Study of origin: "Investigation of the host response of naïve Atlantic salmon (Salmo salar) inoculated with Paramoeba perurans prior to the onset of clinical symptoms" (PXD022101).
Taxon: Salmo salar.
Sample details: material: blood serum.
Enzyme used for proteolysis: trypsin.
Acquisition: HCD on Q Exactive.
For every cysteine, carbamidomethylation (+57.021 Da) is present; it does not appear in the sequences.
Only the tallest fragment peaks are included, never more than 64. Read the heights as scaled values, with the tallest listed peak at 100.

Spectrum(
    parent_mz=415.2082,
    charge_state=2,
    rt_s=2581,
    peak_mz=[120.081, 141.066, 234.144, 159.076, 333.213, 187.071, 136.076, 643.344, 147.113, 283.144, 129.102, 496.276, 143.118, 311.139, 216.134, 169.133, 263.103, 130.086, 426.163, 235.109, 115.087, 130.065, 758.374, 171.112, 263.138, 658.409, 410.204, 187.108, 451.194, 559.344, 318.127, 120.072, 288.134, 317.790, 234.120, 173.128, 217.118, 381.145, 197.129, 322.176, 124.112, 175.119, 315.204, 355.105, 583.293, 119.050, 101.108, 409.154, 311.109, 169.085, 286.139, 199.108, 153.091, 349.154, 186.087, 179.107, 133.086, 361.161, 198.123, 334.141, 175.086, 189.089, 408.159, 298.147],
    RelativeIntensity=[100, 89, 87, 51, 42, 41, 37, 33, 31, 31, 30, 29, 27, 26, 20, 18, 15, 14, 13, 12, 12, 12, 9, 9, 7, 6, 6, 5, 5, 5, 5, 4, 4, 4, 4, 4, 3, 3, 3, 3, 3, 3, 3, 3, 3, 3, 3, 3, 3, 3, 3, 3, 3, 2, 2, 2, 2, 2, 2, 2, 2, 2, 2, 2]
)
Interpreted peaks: 101.108 Imm-K, 120.081 Imm-F, 129.102 y1-H2O, 130.086 y1-NH3, 136.076 Imm-Y, 147.113 y1, 159.076 a2, 187.071 b2, 187.108 int. VS, 216.134 y2-H2O, 217.118 y2-NH3, 234.144 y2, 235.109 int. DF-CO, 263.103 int. DF, 263.138 int. YV, 283.144 int. FY-CO, 311.139 int. FY, 315.204 y3-H2O, 322.176 y5++, 333.213 y3, 334.141 b3, 410.204 int. FYV, 426.163 int. DFY, 496.276 y4, 643.344 y5, 758.374 y6
What it could be:
  ADFYVSK | firm, 99%
Chemical formula: C39H56N8O12
Calculated mass: 828.4018 Da
Precursor mass error: +0.1 ppm
Intensity explained: 71%
Backbone bonds with an ion: 6 of 6
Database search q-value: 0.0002